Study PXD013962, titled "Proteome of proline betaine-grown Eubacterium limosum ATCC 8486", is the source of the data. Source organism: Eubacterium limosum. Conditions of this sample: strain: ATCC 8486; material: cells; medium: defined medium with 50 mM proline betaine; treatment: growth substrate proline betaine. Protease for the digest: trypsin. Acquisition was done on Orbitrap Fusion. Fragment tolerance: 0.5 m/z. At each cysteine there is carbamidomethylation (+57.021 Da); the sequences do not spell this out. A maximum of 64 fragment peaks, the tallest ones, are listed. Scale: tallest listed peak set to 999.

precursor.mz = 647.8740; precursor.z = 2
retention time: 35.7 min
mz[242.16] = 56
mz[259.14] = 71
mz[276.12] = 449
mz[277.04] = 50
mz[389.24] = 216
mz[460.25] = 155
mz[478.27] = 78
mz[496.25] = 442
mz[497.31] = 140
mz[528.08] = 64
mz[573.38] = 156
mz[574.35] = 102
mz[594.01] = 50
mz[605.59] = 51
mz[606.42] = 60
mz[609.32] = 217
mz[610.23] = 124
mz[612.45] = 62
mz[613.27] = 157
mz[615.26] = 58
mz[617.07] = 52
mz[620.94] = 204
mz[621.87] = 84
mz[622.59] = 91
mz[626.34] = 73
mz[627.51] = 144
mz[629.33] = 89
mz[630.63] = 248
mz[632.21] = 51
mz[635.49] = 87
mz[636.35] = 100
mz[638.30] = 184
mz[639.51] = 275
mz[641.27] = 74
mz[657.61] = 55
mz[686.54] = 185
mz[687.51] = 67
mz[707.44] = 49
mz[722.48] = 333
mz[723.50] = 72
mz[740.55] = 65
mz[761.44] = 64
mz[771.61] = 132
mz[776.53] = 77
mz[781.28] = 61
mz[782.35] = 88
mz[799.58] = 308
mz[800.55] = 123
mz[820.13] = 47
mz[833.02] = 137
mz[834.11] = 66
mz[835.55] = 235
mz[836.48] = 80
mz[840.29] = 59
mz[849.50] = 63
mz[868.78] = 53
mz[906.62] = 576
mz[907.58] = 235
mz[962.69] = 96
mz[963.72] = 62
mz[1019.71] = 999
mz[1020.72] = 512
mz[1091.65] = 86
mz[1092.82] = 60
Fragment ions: 496.25 y4, 609.32 y5 +L, 722.48 y6 +L, 835.55 y7 +L, 906.62 y8 +A, 1019.71 y9 +I, 276.12 b2 +FQ, 389.24 b3 +I, 460.25 b4 +A, 573.38 b5 +L, 686.54 b6 +L, 799.58 b7 +L, 962.69 b8 +Y, 1091.65 b9 +E, 478.27 y4-H2O, 259.14 b2-NH3, 497.31 y4 M+1, 687.51 b6 M+1, 723.50 y6 M+1, 800.55 b7 M+1, 836.48 y7 M+1, 907.58 y8 M+1, 963.72 b8 M+1, 1020.72 y9 M+1, 1092.82 b9 M+1
Proposed sequence: FQIALLLYEGK
Conf.: 99%
Mods: none; Molecular formula: C63H99N13O16; Calculated monoisotopic mass: 1293.7333 Da; Explained intensity: 62%; Backbone bonds with an ion: 8 of 10; Source protein: DNA-binding transcriptional regulator (B2M23_13145, A0A0U3EE56); Location: 43-53; Precursor neutral mass: 1293.733 Da; Order not shown by the fragments: F1-Q2, G10-K11